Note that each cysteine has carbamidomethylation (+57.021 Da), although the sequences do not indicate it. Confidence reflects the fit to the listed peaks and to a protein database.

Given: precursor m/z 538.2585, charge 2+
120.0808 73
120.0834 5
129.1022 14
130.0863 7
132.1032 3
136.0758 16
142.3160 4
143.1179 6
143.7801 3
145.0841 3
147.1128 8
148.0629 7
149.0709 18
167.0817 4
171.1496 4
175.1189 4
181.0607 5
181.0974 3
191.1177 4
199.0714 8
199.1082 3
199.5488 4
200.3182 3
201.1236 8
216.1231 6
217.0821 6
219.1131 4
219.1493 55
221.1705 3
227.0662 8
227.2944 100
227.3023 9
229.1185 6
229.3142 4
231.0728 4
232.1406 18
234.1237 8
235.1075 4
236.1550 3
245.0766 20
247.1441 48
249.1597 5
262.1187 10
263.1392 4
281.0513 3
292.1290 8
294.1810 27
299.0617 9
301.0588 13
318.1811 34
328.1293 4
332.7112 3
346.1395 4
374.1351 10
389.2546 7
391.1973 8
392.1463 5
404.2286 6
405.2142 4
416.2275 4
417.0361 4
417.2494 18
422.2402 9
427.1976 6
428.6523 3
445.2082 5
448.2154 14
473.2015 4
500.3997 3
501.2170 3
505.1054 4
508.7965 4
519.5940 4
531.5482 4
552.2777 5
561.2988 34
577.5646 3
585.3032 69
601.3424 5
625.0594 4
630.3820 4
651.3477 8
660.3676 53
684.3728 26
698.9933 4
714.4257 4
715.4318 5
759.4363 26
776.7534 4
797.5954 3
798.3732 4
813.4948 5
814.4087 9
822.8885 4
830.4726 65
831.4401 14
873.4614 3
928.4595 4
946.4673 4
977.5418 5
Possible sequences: {"EDFVYQFK": "secure, 99%"}
Chemical formula: C52H70N10O15 | Monoisotopic mass: 1074.5022 Da | Intensity explained: 31% | Cleavages seen: 7 of 7 | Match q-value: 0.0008 | Source protein: HLA class II histocompatibility antigen, DQ beta 1 chain (HLA-DQB1, P01920) | Species: Homo sapiens | Observed mass: 1074.502 Da | Specificity: one end was not made by the enzyme
Assigned peaks: y1 (147.1128), y2 (294.1810), y3 (422.2402), y4 (585.3032), y5 (684.3728), y6 (831.4401), y6 2+ (416.2275), y7 (946.4673), b2 (245.0766), b3 (392.1463), y1-H2O (129.1022), y1-NH3 (130.0863), y3-H2O (404.2286), y3-NH3 (405.2142), y6-NH3 (814.4087), y7-H2O (928.4595), b2-H2O (227.0662), b3-H2O (374.1351), b4-H2O (473.2015), a2 (217.0821), VYQ internal (391.1973), F immonium (120.0808), Y immonium (136.0758)

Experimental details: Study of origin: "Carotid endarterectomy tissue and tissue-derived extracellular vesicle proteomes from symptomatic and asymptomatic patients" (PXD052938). The sample analysed here came from Homo sapiens. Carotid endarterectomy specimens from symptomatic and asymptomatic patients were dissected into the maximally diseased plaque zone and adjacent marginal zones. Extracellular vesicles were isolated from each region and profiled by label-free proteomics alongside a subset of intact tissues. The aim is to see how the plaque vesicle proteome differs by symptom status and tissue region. The digestion used trypsin. Tandem mass spectra were obtained on Orbitrap Exploris 480 by means of HCD fragmentation.